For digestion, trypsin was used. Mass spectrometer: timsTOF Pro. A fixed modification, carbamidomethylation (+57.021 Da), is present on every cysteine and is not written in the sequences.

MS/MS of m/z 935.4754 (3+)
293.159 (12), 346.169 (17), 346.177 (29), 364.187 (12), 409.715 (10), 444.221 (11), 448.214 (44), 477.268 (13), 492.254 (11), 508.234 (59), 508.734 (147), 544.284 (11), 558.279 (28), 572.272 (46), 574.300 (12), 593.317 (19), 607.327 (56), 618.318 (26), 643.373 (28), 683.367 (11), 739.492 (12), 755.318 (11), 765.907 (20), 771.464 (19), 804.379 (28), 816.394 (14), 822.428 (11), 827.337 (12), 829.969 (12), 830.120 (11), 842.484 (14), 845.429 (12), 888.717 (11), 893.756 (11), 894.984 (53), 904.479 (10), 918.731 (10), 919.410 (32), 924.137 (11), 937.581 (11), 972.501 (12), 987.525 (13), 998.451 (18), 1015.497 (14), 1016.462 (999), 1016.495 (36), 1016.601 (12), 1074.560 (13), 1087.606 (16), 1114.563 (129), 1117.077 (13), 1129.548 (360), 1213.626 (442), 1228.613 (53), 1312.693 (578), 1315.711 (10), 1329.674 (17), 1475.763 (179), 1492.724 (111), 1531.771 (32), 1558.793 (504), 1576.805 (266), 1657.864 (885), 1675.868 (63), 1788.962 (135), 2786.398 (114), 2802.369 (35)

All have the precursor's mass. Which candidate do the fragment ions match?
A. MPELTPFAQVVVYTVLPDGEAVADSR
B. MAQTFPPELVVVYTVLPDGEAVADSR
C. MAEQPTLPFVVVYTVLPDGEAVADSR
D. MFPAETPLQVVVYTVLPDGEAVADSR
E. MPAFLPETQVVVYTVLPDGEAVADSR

Best fit: A

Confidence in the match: fairly high, 95%
Other contenders: PMELTPFAQVVVYTVLPDGEAVADSR - very low, 5%
Ions assigned (first sequence):
y10 1016.462
b15-H2O 1657.864
b12 1312.693
b14-H2O 1558.793
b11 1213.626
y11 1129.548
b14 1576.805
b13 1475.763
y10++ 508.734
b16 1788.962
b10 1114.563
y14 1492.724
b15 1675.868
y12 1228.613
b5 572.272
y4 448.214
y9 919.410
internal-TPF 346.177
y8 804.379
y6 618.318
y13 1329.674
b9 1015.497
b7 816.394
internal-YTVL 477.268
y21++ 1117.077
internal-VYT 364.187
internal-PFAQ 444.221